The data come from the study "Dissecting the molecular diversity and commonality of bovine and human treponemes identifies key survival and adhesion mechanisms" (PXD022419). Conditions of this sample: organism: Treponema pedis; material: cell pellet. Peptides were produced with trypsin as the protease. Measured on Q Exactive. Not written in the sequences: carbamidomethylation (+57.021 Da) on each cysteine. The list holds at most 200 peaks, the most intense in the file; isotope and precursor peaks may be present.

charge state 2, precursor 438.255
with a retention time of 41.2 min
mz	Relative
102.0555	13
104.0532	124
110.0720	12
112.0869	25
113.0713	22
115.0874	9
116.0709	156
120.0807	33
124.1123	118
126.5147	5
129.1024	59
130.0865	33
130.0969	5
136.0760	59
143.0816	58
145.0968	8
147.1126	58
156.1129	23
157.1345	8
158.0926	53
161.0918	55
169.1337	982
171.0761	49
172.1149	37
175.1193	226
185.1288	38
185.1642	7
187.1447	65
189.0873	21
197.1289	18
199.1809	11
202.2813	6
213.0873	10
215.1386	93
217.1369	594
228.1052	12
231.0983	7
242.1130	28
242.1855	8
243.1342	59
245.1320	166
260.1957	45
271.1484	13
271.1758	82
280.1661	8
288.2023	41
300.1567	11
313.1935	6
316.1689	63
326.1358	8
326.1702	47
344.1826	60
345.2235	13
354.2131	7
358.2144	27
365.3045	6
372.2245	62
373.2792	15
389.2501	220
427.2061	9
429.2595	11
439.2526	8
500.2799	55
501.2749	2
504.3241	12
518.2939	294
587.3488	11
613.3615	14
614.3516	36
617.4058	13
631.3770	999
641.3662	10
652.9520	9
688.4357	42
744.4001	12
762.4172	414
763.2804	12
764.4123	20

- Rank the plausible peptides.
  LMLETLR, 99%

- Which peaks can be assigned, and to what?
  102.0555 (imm(E)), 104.0532 (imm(M)), 112.0869 (imm(R-NH3)), 158.0926 (y1-NH3), 175.1193 (y1), 187.1447 (internal TL-CO), 197.1289 (internal TL-H2O), 213.0873 (internal ET-H2O), 215.1386 (internal TL), 217.1369 (a2), 231.0983 (internal ET), 243.1342 (internal LE), 245.1320 (b2), 271.1758 (y2-NH3), 288.2023 (y2), 326.1702 (internal LET-H2O), 344.1826 (internal LET), 358.2144 (b3), 372.2245 (y3-NH3), 389.2501 (y3), 500.2799 (y4-H2O), 518.2939 (y4), 613.3615 (y5-H2O), 614.3516 (y5-NH3), 631.3770 (y5), 744.4001 (y6-H2O), 762.4172 (y6)

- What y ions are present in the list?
  y1, y2, y3, y4, y5 and y6.

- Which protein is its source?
  Oligopeptide/dipeptide ABC transporter ATP-binding protein (TPE_2511, S6A1Y3, Treponema pedis), residues 117 to 123.

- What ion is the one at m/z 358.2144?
  The ion b3 accounts for m/z 358.2144: the first 3 residues (LML), charge 1+.

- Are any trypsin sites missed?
  No missed cleavages.